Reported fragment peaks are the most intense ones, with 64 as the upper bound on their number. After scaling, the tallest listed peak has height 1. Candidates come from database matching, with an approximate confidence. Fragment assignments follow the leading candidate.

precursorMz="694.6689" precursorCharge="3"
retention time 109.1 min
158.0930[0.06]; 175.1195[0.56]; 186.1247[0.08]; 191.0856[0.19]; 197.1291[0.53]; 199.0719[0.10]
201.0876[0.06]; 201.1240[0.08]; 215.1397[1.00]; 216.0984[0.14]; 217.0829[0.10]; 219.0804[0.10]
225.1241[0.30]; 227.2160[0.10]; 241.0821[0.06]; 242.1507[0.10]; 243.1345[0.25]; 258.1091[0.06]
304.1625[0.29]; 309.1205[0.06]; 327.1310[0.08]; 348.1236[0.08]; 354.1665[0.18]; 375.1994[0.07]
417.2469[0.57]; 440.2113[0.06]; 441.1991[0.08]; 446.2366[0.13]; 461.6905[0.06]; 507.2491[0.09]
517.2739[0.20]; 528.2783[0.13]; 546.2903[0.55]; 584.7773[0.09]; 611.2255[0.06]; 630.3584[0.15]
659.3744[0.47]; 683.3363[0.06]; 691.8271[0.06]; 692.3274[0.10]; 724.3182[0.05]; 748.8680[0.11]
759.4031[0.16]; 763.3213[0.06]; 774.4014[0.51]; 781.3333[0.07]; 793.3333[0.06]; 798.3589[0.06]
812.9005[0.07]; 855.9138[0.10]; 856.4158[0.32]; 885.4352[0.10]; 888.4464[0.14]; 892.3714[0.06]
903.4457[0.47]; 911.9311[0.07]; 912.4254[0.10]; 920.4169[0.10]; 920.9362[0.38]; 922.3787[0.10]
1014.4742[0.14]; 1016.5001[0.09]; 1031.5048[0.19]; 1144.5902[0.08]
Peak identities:
mz,ion
215.14,a2
417.25,y3
175.12,y1
546.29,y4
774.40,y6
903.45,y7
659.37,y5
225.12,b2-H2O
304.16,y2
243.13,b2
1031.50,y8
354.17,b3-H2O
1014.47,y8-NH3
216.10,int(SQ)
528.28,y4-H2O
692.33,y11++ iso1
242.15,int(QL)
217.08,int(ES)
199.07,int(ES-H2O)
912.43,y15-NH3++ iso1
855.91,y14++
885.44,y7-H2O
507.25,y8-H2O++
1144.59,y9
441.20,b4-H2O
201.12,int(LS)
911.93,y15-NH3++
691.83,y11++
158.09,y1-NH3
258.11,int(QE)
Best match: ELESQLSELQEDLELER with a sodium ion in place of a proton (+21.982 Da); the site is not settled
Certainty: 90%
Protein's organism: Danio rerio

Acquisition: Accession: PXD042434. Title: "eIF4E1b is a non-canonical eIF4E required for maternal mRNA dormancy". Source species: Danio rerio. Digest: trypsin. Fragmented by HCD.